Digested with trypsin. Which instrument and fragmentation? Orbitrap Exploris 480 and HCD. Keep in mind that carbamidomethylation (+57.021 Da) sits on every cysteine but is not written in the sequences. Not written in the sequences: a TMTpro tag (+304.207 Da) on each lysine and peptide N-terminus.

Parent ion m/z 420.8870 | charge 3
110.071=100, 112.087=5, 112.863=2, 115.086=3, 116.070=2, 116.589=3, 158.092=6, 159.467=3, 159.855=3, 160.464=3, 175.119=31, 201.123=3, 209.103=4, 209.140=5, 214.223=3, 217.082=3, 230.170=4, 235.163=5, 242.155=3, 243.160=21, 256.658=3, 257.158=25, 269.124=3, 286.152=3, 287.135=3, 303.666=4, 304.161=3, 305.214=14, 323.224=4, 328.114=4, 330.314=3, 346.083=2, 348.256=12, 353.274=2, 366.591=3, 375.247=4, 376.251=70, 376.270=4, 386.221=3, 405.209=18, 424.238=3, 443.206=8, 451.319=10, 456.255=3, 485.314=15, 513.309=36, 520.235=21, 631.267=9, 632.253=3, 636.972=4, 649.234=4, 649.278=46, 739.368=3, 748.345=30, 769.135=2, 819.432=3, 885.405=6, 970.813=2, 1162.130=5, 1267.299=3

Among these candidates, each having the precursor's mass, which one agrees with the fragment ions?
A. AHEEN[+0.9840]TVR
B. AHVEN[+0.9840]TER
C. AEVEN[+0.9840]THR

The answer is B. The counts of b and y ions that match are 7 for A, 11 for B and 4 for C.

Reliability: confident
Peak labels: 110.071: immonium H, 376.251: b1, 649.278: y5, 513.309: b2, 175.119: y1, 748.345: y6, 257.158: b2^2, 520.235: y4, 405.209: y3, 485.314: a2, 305.214: cleaved tag, 348.256: a1, 631.267: y5-H2O, 443.206: y7^2, 885.405: y7, 158.092: y1-NH3, 112.087: immonium R-NH3, 287.135: y2-NH3, 304.161: y2, 217.082: int. N[+0.9840]T, 286.152: y2-H2O, 632.253: y5-NH3